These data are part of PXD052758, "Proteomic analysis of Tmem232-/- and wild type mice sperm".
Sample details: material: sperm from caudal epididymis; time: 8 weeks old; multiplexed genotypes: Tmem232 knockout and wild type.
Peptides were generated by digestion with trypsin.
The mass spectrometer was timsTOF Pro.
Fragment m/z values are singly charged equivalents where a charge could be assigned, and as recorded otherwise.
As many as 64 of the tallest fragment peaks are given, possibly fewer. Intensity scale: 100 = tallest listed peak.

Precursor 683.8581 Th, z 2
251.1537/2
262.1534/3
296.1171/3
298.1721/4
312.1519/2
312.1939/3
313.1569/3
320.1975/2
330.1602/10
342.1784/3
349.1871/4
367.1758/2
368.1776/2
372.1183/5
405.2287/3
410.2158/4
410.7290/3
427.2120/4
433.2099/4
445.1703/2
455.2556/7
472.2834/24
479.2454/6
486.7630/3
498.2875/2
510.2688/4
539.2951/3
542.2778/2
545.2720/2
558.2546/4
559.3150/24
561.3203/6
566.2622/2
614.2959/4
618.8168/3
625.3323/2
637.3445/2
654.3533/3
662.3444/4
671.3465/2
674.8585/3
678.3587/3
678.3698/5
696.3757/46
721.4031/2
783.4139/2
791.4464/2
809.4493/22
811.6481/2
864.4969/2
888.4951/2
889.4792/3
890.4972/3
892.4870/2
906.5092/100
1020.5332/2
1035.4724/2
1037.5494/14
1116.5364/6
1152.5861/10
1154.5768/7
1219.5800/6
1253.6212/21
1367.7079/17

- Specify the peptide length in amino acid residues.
  It contains 12 residues.

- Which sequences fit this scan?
  ITDMPLHSPLSR
Match confidence: 0.99

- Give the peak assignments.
  262.1534 is y2; 472.2834 is y4; 559.3150 is y5; 696.3757 is y6; 809.4493 is y7; 405.2287 is y7^2; 906.5092 is y8; 1037.5494 is y9; 1152.5861 is y10; 1253.6212 is y11; 330.1602 is b3; 558.2546 is b5; 671.3465 is b6; 455.2556 is y4-NH3; 678.3698 is y6-H2O; 791.4464 is y7-H2O; 888.4951 is y8-H2O; 889.4792 is y8-NH3; 1020.5332 is y9-NH3; 510.2688 is y9-H2O^2; 312.1519 is b3-H2O; 674.8585 is precursor-H2O^2; 298.1721 is int SPL; 445.1703 is int TDMP